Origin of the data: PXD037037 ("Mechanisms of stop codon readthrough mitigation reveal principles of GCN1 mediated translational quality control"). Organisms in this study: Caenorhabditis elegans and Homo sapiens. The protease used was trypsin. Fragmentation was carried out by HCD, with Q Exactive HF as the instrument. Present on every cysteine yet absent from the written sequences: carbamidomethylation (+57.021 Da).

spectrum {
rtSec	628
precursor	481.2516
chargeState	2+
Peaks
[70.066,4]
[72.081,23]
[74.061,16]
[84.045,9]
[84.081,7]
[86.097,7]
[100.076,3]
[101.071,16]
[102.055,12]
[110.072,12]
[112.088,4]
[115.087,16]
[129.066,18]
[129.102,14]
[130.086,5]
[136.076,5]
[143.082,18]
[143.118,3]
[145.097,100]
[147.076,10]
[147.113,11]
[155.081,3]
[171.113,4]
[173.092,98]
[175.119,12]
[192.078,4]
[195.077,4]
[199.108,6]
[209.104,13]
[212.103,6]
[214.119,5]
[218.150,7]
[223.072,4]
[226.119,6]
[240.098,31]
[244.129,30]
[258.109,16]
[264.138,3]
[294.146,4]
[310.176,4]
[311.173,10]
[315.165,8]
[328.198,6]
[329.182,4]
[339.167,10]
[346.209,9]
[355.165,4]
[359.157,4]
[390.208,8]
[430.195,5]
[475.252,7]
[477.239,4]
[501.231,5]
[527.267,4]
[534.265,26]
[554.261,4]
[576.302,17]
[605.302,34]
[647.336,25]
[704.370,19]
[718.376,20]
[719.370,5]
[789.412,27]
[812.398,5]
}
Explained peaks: 74.06 a1, 84.05 imm. E-H2O, 84.08 imm. K-NH3, 101.07 imm. Q, 102.06 imm. E, 115.09 AA-CO internal, 129.10 y1-H2O, 130.09 y1-NH3, 143.08 AA internal, 145.10 a2, 147.11 y1, 155.08 b2-H2O, 173.09 b2, 214.12 AAA internal, 218.15 y2, 226.12 b3-H2O, 240.10 EQ-H2O internal, 244.13 b3, 258.11 EQ internal, 315.17 b4, 328.20 y3-H2O, 329.18 y3-NH3, 346.21 y3, 359.16 TEQ internal, 430.20 ATEQ internal, 475.25 y4, 576.30 y5, 647.34 y6, 718.38 y7, 789.41 y8
Likeliest peptide: TAAAATEQAK
Match confidence: 0.99
Next best: none found
Modifications: none; Molecular formula: C39H68N12O16; Theoretical neutral mass: 960.4876 Da; Cleavages seen: 8 of 9; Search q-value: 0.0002; Source protein: Eukaryotic translation initiation factor 3 subunit A (egl-45, P34339); Protein positions: 601-610; Protein's organism: Caenorhabditis elegans; Observed mass: 960.489 Da; Residues whose order the peaks leave open: T1-A2